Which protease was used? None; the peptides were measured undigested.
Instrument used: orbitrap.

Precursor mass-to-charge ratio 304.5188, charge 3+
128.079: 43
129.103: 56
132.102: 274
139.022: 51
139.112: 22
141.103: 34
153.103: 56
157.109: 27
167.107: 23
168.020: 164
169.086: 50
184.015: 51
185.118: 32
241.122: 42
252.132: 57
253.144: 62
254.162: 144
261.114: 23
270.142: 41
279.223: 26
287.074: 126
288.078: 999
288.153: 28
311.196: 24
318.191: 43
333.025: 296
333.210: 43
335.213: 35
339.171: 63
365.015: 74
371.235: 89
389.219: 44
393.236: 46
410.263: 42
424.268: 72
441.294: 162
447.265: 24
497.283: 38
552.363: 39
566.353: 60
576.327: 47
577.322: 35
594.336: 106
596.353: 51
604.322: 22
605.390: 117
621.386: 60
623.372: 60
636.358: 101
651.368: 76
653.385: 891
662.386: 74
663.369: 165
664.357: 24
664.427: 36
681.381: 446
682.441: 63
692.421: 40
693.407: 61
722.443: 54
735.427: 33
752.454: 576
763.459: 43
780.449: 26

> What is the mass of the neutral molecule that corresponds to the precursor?
The m/z less the proton mass (1.00728), all multiplied by 3, is 910.535 Da.

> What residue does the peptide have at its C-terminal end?
L/I, leucine or isoleucine.

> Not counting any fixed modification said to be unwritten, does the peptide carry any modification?
Negative.

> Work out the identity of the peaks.
132.10,y1
254.16,b2
410.26,b3
681.38,b6
780.45,b7
393.24,b3-NH3
577.32,b5-NH3
663.37,b6-H2O
664.36,b6-NH3
653.39,a6
752.45,a7

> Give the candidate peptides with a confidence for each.
#1 RPRPSSVL (almost certain, 99%)

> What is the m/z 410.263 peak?
Ion b3 is the peak at m/z 410.263: the first 3 residues (RPR), charge 1+.